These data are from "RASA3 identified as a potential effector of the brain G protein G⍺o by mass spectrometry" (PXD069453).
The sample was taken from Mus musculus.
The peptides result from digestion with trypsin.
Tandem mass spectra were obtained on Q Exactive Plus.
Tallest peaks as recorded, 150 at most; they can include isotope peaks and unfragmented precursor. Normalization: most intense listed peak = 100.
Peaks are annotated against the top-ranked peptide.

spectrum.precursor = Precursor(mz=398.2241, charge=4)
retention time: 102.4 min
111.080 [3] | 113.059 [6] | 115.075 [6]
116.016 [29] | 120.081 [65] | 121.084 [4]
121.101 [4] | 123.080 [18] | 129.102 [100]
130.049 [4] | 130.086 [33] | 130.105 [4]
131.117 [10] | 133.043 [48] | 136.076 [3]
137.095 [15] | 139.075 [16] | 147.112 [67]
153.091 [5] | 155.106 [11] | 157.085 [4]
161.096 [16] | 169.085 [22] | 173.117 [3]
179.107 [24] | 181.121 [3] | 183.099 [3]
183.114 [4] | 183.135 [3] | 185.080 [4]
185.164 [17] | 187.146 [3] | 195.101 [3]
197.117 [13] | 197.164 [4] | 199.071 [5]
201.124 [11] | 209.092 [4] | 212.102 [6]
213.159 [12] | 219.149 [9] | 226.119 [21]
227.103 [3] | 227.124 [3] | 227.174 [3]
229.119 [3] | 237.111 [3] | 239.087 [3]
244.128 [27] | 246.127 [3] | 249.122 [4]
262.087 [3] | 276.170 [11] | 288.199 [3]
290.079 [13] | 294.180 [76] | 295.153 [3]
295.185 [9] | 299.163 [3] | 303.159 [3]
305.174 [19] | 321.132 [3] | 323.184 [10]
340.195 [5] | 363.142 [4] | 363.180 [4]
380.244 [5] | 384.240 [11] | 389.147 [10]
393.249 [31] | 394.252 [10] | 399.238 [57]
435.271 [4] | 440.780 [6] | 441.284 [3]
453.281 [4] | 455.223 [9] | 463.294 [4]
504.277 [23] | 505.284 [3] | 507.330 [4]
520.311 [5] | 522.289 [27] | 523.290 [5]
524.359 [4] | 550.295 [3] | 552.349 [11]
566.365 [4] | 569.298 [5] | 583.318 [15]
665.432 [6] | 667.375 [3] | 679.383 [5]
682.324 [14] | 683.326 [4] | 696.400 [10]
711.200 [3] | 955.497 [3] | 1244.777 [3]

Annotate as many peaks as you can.
y1+ +K = 147.11; y2+ +F = 294.18; y3+ +V = 393.25; y4+ +E = 522.29; y5+ +C[Carbamidomethyl] = 682.32; y8++ +LVL = 504.28; b2+ +KD = 244.13; b4+ +PN = 455.22; b5+ +K = 583.32; b6+ +L = 696.40; y1-H2O+ = 129.10; y1-NH3+ = 130.09; y2-H2O+ = 276.17; b2-H2O+ = 226.12; b2-NH3+ = 227.10; b6-NH3++ = 340.20; internal-C[Carbamidomethyl]EV = 389.15; internal-PNKL = 453.28; internal-PNKLV = 552.35; internal-PNKLVL = 665.43; Imm-F = 120.08; Imm-C(cam) = 133.04; Imm-F isotope = 121.08; y1-H2O+ isotope = 130.11; b2-H2O+ isotope = 227.12; y2+ isotope = 295.19; y3+ isotope = 394.25; y4+ isotope = 523.29; y5+ isotope = 683.33

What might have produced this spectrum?
KDPNKLVLC[Carbamidomethyl]EVFK (0.99)

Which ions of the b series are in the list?
b2, b4, b5 and b6.

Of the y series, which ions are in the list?
y1, y2, y3, y4, y5 and y8.

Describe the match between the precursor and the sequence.
Error +1.6 ppm vs. calculated m/z 398.2235.

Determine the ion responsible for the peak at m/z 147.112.
The signal at m/z 147.112 is annotated y1+: the last residue (K), charge 1+.